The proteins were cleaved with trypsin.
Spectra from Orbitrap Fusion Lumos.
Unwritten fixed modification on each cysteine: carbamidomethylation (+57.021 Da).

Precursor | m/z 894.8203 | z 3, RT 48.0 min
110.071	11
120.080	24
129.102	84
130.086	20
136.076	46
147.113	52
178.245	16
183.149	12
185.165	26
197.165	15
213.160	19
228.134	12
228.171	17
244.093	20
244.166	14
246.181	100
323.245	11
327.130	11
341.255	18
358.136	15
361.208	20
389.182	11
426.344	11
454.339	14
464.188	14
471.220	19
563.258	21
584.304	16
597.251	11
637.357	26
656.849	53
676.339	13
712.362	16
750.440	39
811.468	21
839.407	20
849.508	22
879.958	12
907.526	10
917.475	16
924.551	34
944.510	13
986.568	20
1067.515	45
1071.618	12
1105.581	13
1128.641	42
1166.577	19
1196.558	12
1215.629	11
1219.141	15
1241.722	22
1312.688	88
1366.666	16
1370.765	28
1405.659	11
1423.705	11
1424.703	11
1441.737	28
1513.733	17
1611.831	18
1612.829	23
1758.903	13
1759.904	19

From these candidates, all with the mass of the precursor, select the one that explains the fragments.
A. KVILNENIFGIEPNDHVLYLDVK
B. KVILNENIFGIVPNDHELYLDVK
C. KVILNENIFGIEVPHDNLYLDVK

Answer: A

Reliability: secure
Ions assigned: imm. H at 110.071, imm. F at 120.080, y1-H2O at 129.102, y1-NH3 at 130.086, imm. Y at 136.076, y1 at 147.113, int VI-CO at 185.165, int VI at 213.160, int LN at 228.134, b2 at 228.171, int NE at 244.093, y2 at 246.181, b3-H2O at 323.245, int PND at 327.130, b3 at 341.255, int NEN at 358.136, y3 at 361.208, a4 at 426.344, b4 at 454.339, int PNDH at 464.188, int LNEN at 471.220, int PNDHV at 563.258, y5 at 637.357, y11^2 at 656.849, int PNDHVL at 676.339, y12-H2O^2 at 712.362, y6 at 750.440, b7 at 811.468, y7 at 849.508, y15^2 at 879.958, b8-NH3 at 907.526, b16^2 at 917.475, b8 at 924.551, y8 at 986.568, b9 at 1071.618, b10 at 1128.641, y10 at 1215.629, b21^2 at 1219.141, b11 at 1241.722, y11 at 1312.688, b12 at 1370.765, y12-NH3 at 1424.703, y12 at 1441.737, y14 at 1611.831, y14 13C at 1612.829, y15 at 1758.903, y15 13C at 1759.904